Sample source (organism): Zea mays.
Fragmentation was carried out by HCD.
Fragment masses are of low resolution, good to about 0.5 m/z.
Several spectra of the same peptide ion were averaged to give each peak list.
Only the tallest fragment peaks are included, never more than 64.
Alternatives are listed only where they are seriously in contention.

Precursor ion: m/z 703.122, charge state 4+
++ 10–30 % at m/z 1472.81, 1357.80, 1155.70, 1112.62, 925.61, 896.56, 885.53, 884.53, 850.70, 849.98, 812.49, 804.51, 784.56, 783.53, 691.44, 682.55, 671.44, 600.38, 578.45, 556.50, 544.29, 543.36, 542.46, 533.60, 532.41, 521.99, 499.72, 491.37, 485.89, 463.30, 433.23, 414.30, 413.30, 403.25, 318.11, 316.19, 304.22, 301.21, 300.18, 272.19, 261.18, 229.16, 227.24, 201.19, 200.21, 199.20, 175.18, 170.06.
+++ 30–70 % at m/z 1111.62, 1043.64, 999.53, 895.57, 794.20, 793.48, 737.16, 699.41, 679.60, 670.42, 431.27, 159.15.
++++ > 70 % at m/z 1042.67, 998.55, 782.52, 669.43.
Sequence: WLYHVGQNLILDSDIFLLHVEER, 99%
Modified residues: none
Backbone bonds with an ion: 18 of 22
Annotated peaks:
* 159.15 = immonium W
* 175.18 = y(1)
* 272.19 = a(2)
* 300.18 = b(2)
* 304.22 = y(2)
* 433.23 = y(3)
* 463.30 = b(3)
* 499.72 = b(8)^2
* 521.99 = y(8)^2
* 532.41 = y(4)
* 556.50 = b(9)^2
* 578.45 = y(9)^2
* 600.38 = b(4)
* 669.43 = y(5)
* 670.42 = y(5) isotope
* 679.60 = y(11)^2
* 699.41 = b(5)
* 737.16 = y(12)^2
* 782.52 = y(6)
* 783.53 = y(6) isotope
* 793.48 = y(13)^2
* 849.98 = y(14)^2
* 884.53 = b(7) or b(15)^2
* 895.57 = y(7)
* 896.56 = y(7) isotope
* 998.55 = b(8)
* 999.53 = b(8) isotope
* 1042.67 = y(8)
* 1043.64 = y(8) isotope
* 1111.62 = b(9)
* 1112.62 = b(9) isotope
* 1155.70 = y(9)
* 1357.80 = y(11)
* 1472.81 = y(12)